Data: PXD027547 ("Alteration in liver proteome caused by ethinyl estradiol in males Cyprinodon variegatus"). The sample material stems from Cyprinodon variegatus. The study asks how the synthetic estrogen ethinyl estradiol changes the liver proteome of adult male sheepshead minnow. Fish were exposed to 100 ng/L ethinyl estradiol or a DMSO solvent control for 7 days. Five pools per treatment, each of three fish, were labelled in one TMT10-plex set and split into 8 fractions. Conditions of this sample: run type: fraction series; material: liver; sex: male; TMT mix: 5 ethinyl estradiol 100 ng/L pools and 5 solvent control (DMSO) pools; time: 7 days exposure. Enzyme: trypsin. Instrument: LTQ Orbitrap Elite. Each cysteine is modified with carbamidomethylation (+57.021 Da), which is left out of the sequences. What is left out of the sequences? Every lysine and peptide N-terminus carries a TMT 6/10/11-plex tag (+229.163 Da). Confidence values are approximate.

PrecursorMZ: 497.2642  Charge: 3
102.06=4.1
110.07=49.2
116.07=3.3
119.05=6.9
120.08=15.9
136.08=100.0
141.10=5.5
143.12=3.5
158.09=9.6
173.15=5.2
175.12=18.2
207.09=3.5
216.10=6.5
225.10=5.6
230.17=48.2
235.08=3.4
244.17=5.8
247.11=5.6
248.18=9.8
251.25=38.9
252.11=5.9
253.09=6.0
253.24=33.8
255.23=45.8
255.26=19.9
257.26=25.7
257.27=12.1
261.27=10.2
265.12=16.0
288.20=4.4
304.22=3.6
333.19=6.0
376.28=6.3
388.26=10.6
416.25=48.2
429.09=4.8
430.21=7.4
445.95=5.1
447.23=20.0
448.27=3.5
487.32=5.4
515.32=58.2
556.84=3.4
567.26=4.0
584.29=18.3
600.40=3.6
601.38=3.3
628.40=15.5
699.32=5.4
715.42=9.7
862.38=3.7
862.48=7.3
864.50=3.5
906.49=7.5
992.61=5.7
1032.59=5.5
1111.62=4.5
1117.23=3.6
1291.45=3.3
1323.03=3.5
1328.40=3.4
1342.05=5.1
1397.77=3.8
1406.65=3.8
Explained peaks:
* 110.07 = H immonium
* 136.08 = Y immonium
* 158.09 = y1-NH3
* 175.12 = y1
* 216.10 = NT internal
* 225.10 = DH-CO internal
* 230.17 = cleaved tag
* 252.11 = HN internal
* 253.09 = DH internal
* 333.19 = y3
* 388.26 = a1
* 416.25 = b1
* 430.21 = y4-NH3
* 447.23 = y4
* 487.32 = a2
* 515.32 = b2
* 567.26 = y5-NH3
* 584.29 = y5
* 600.40 = a3
* 628.40 = b3
* 699.32 = y6
* 862.38 = y7
* 906.49 = b5
First choice: WVIYDHNTGR, firm, 99%
Explained intensity: 55% | From protein: Mammalian ependymin-related protein 1 (A0A3Q2CS84) | Location: 41-50 | Observed mass: 1488.771 Da | Stretches of unproven order: T8-G9